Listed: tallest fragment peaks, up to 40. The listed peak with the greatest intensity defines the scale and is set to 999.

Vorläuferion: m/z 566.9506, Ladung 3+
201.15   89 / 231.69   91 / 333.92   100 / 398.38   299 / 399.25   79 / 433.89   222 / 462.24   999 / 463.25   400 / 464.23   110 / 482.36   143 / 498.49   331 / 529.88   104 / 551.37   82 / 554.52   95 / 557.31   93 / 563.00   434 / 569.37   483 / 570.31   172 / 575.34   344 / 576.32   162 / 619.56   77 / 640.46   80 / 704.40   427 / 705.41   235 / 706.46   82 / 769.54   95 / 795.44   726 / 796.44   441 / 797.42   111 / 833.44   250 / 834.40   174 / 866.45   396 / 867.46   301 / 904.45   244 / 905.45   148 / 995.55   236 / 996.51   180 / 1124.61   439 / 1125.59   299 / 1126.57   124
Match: RPLDSPEAEELPAM(ox)K (confidence 99%)
Bond coverage: 8 of 14
From protein: Transcription initiation factor TFIID subunit 3 (TAF3, Q5VWG9)
Observed mass: 1697.830 Da
Stretches of unproven order: R1-D4, P12-K15
Peak identities:
- 231.69: y4++
- 333.92: b6++
- 398.38: b7++
- 433.89: b8++
- 462.24: y4+
- 463.25: y4+ 13C
- 482.36: b4+
- 498.49: b9++
- 551.37: b5-H2O+
- 563.00: b10++
- 569.37: b5+
- 570.31: b5+ 13C
- 575.34: y5+
- 576.32: y5+ 13C
- 619.56: b11++
- 704.40: y6+
- 705.41: y6+ 13C
- 795.44: b7+
- 796.44: b7+ 13C
- 833.44: y7+
- 834.40: y7+ 13C
- 866.45: b8+
- 904.45: y8+
- 905.45: y8+ 13C
- 995.55: b9+
- 996.51: b9+ 13C
- 1124.61: b10+
- 1125.59: b10+ 13C

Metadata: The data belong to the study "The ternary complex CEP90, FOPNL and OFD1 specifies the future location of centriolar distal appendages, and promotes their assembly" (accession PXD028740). The sample was taken from Homo sapiens. Experimental condition: strain: HEK293 Flp-In T-REx; material: centrosome-nucleus complexes; extract: streptavidin pull-down (BioID). Peptides were produced with trypsin as the protease. Precursors were fragmented using CID; instrument: Orbitrap Fusion. Low-resolution MS/MS; allow 0.5 m/z on fragment masses.